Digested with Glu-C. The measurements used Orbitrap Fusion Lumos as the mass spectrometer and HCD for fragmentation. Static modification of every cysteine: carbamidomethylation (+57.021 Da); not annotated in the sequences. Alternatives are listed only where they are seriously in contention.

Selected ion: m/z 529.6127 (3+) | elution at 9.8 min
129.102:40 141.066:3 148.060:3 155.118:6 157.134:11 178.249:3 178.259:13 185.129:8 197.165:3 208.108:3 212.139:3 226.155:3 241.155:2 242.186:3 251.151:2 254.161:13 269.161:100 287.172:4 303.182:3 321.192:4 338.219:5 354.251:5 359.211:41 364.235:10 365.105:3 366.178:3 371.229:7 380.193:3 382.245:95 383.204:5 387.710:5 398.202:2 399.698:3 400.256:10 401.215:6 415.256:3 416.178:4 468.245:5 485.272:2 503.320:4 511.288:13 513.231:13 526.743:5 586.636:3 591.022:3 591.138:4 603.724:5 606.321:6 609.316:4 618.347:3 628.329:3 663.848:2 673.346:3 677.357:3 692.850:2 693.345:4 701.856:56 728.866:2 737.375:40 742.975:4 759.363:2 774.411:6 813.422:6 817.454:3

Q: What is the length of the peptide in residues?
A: Its length is 15 residues.

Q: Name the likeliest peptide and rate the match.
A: LAGQSRAEPASSRKE
Certainty: 99%
Close rivals: nothing close

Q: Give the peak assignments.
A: 148.060 [y(1)], 157.134 [a(2)], 185.129 [b(2)], 387.710 [y(7)^2], 606.321 [y(5)], 609.316 [y(11)^2], 673.346 [y(12)^2], 677.357 [y(6)], 692.850 [y(13)-H2O^2], 693.345 [y(13)-NH3^2], 701.856 [y(13)^2], 728.866 [y(14)-NH3^2], 737.375 [y(14)^2], 774.411 [y(7)], 813.422 [b(8)]

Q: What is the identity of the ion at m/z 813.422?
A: The peak at m/z 813.422 is assigned to b(8), which represents the first 8 residues (LAGQSRAE), charge 1+.

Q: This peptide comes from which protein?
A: Ladinin-1 (LAD1, O00515), residues 449 to 463.

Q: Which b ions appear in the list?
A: b2 and b8.